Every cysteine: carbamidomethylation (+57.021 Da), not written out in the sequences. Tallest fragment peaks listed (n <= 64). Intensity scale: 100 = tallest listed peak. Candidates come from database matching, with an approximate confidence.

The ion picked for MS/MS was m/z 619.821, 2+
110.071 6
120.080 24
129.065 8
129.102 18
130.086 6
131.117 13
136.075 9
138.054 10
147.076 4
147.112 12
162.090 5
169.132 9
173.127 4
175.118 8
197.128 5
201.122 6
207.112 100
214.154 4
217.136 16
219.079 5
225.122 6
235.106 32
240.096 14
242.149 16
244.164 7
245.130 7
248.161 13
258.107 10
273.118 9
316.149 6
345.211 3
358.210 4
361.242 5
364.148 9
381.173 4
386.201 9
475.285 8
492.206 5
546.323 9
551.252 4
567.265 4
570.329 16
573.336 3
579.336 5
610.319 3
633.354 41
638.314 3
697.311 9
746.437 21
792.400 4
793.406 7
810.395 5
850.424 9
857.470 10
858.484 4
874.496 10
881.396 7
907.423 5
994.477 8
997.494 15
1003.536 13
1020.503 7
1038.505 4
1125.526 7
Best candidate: IQFGPSTYTPK, 95%
Modified residues: none; Bond coverage: 6 of 10; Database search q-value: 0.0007; Neutral mass: 1237.627 Da; Residues the ladder does not order: I1-Q2, P5-Y8
Labelled peaks: 120.080 -> Imm-F; 129.102 -> y1-H2O+; 130.086 -> y1-NH3+; 136.075 -> Imm-Y; 147.112 -> y1+; 214.154 -> a2+; 225.122 -> b2-NH3+; 242.149 -> b2+; 244.164 -> y2+; 345.211 -> y3+; 793.406 -> y7+; 850.424 -> y8+; 997.494 -> y9+

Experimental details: Digestion: trypsin. The measurements used Orbitrap Exploris 480 as the mass spectrometer and HCD for fragmentation.